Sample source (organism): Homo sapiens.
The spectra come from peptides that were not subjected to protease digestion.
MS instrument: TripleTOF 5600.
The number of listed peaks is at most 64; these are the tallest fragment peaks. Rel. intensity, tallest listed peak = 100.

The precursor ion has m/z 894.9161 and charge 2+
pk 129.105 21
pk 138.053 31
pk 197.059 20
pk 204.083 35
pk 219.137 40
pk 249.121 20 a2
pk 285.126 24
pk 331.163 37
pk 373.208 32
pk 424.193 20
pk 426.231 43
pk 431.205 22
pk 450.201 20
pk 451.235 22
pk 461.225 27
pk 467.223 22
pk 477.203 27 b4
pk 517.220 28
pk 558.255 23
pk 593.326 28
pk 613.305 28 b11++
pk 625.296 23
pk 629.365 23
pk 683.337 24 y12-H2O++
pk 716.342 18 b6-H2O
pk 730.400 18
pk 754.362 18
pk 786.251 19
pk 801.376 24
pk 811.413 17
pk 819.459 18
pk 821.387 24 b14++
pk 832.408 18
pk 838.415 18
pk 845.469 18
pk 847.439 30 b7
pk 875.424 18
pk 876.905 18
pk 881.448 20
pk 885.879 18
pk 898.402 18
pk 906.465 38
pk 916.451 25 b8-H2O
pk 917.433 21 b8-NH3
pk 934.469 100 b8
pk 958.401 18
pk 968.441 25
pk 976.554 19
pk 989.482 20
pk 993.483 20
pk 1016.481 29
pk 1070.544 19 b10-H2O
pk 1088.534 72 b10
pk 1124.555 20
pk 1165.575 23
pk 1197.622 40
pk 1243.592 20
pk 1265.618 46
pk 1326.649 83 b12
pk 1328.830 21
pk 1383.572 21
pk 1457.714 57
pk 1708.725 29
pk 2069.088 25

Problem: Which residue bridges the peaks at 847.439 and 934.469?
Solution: Gap: 87.030 | Match: serine (S) | Residue mass: 87.032

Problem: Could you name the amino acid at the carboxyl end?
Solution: E, that is, glutamate.

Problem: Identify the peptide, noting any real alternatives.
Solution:
- EFEARTLSPGHTWEE (confidence 99%)